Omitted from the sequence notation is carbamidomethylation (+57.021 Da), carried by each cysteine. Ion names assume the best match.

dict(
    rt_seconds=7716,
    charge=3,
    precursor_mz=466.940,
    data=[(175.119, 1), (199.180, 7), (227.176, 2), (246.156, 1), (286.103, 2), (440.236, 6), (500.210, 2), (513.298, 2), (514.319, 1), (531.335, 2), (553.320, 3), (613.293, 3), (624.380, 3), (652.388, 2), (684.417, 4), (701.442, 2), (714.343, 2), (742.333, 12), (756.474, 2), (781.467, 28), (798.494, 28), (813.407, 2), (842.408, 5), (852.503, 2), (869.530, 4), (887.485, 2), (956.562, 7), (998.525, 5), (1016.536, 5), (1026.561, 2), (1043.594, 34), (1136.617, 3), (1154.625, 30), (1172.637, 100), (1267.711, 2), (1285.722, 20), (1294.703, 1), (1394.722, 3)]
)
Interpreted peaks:
175.119  y1 +R
531.335  y4 +ISR
701.442  y6 +GI
798.494  y7 +P
869.530  y8 +A
956.562  y9 +S
1043.594  y10 +S
1172.637  y11 +E
1285.722  y12 +I
227.176  b2 +LI
684.417  y6-NH3
781.467  y7-NH3
852.503  y8-NH3
1026.561  y10-NH3
513.298  y10-H2O++
1154.625  y11-H2O
1267.711  y12-H2O
199.180  a2
624.380  PGIISR internal
Shortlist:
* LIESSAPGIISRR, 0.99
Calculated monoisotopic mass: 1397.7991 Da; Explained intensity: 82%; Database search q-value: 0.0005; Protein match: ATP synthase subunit alpha, chloroplastic (atpA, Q6YXK3); Position in protein: 129-141; Precursor neutral mass: 1397.798 Da

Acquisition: The biological material was derived from Physcomitrium patens. Proteins were cut into peptides with trypsin. The data come from LTQ Orbitrap Velos.